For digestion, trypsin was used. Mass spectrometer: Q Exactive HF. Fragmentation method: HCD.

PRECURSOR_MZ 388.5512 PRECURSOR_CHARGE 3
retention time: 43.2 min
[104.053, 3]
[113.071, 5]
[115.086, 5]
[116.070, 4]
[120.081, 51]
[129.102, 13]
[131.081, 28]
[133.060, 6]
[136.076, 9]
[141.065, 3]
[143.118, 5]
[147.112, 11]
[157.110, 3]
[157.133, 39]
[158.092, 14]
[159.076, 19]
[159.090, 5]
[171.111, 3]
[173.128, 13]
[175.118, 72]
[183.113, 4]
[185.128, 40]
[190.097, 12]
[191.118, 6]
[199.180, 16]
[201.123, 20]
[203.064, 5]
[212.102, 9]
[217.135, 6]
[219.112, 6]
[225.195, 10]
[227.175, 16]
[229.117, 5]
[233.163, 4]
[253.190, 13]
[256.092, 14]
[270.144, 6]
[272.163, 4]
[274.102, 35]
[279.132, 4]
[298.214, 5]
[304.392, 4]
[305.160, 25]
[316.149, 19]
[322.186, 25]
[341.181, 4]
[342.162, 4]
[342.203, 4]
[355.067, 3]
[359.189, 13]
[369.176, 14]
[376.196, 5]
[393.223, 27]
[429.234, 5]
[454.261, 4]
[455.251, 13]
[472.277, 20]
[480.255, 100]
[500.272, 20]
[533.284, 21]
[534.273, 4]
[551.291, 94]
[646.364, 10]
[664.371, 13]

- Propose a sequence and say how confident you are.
  LASDLLASAFR (almost certain, 99%)

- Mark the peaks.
  120.081 is immonium F; 131.081 is AS-CO internal; 141.065 is AS-H2O internal; 157.110 is y1-H2O; 157.133 is a2; 158.092 is y1-NH3; 159.076 is AS internal; 175.118 is y1; 185.128 is b2; 191.118 is AF-CO internal; 199.180 is LL-CO internal; 201.123 is DL-CO internal; 203.064 is SD internal; 219.112 is AF internal; 227.175 is LL internal; 229.117 is DL internal; 256.092 is ASD-H2O internal; 272.163 is b3; 274.102 is ASD internal; 298.214 is LLA internal; 305.160 is y2-NH3; 316.149 is SDL internal; 322.186 is y2; 342.203 is DLL internal; 369.176 is b4-H2O; 376.196 is y3-NH3; 393.223 is y3; 429.234 is SDLL internal; 472.277 is a5; 480.255 is y4; 500.272 is b5; 533.284 is y5-H2O; 534.273 is y5-NH3; 551.291 is y5; 646.364 is y6-H2O; 664.371 is y6

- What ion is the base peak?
  m/z 480.255: y4, the last 4 residues (SAFR), charge 1+.